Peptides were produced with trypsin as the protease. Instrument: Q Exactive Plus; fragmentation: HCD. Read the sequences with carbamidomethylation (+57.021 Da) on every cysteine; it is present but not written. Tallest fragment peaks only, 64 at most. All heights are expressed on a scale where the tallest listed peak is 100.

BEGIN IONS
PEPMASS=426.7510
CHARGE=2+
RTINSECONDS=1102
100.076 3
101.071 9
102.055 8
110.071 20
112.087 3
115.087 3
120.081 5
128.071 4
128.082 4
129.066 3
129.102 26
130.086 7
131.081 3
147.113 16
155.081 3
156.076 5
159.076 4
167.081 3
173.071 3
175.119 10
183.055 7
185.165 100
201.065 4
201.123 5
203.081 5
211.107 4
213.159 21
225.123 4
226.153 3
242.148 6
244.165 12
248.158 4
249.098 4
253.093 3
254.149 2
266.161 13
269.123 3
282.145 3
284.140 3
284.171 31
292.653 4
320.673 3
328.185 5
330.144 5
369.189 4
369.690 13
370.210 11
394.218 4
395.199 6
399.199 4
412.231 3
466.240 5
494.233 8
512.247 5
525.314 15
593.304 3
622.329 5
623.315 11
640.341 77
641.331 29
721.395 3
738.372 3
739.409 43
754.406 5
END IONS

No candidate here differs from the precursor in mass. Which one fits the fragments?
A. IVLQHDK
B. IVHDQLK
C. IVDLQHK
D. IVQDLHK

IVDLQHK (C). In terms of matched b and y ions, the counts are 7 for A, 7 for B, 10 for C and 7 for D.

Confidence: 99%
Ion assignments: y1 at 147.113, y2 at 284.171, y3 at 412.231, y4 at 525.314, y5 at 640.341, y5^2 at 320.673, y6 at 739.409, y6^2 at 370.210, b2 at 213.159, b3 at 328.185, y1-18 at 129.102, y1-17 at 130.086, y2-18 at 266.161, y3-18 at 394.218, y5-18 at 622.329, y5-17 at 623.315, y6-18 at 721.395, a2 at 185.165, LQ internal at 242.148, DLQH internal at 494.233, imm. Q at 101.071, imm. H at 110.071